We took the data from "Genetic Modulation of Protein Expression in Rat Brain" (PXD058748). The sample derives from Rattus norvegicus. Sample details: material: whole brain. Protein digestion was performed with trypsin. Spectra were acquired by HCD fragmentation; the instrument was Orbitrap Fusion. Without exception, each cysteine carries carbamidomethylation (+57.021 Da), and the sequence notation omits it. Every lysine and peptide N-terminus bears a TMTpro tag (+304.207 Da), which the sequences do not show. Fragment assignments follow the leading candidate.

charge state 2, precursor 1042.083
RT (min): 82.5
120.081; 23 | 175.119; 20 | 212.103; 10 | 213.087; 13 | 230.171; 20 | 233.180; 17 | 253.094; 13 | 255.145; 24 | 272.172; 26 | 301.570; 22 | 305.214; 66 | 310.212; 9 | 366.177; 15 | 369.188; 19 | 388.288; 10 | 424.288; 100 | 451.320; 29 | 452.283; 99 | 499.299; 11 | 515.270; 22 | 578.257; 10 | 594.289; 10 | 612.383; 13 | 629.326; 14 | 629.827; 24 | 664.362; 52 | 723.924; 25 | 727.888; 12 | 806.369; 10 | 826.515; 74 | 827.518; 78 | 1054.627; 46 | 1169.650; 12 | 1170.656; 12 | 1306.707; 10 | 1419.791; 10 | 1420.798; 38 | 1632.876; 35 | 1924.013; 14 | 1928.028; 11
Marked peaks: {"175.119": "y1", "272.172": "y2", "499.299": "y4", "612.383": "y5", "826.515": "y7", "1054.627": "y9", "1169.650": "y10", "1306.707": "y11", "1419.791": "y12", "452.283": "b1", "664.362": "b3", "629.326": "b8^2", "255.145": "y2-17", "369.188": "y3-17", "424.288": "a1", "212.103": "internal-NP", "213.087": "internal-PD", "253.094": "internal-HD", "366.177": "internal-DIH", "578.257": "internal-PDIHD", "120.081": "immonium F", "305.214": "tag ion", "827.518": "y7 M+1", "1170.656": "y10 M+1"}
Match: FPDIHDLDLTLLNPR
Reliability: near certain, 99%
Modifications: only the fixed ones
Calculated mass: 2082.1434 Da
Matched intensity: 71%
Backbone bonds with an ion: 10 of 14
Protein's organism: Rattus norvegicus
Observed mass: 2082.151 Da
Order not shown by the fragments: P2-D3, L7-D8, L9-T10, L12-N13